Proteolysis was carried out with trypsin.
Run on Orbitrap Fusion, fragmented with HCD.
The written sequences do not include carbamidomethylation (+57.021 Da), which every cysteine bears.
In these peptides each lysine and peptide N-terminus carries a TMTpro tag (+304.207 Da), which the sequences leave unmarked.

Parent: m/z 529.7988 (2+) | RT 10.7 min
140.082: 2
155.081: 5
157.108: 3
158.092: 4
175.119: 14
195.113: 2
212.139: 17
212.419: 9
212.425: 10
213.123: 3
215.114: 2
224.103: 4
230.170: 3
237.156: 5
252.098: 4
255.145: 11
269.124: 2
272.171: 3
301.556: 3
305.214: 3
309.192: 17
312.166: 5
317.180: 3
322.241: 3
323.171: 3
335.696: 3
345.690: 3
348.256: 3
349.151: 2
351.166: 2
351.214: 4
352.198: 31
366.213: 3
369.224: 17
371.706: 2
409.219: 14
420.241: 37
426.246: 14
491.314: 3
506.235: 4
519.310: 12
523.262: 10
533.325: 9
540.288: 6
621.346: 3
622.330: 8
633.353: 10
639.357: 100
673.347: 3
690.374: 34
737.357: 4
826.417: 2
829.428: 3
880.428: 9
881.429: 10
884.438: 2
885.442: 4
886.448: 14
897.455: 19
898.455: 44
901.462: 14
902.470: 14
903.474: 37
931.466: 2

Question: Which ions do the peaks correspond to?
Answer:
- 175.119: y1 +R
- 272.171: y2 +P
- 369.224: y3 +P
- 426.246: y4 +G
- 540.288: y5 +N
- 639.357: y6 +V
- 420.241: b1 +D
- 519.310: b2 +V
- 633.353: b3 +N
- 690.374: b4 +G
- 157.108: y1-H2O
- 158.092: y1-NH3
- 255.145: y2-NH3
- 351.214: y3-H2O
- 352.198: y3-NH3
- 409.219: y4-NH3
- 523.262: y5-NH3
- 622.330: y6-NH3
- 673.347: b4-NH3
- 491.314: a2
- 155.081: internal GP
- 195.113: internal PP
- 269.124: internal NGP
- 305.214: cleaved tag

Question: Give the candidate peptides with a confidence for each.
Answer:
1. DVNGPPR (99%)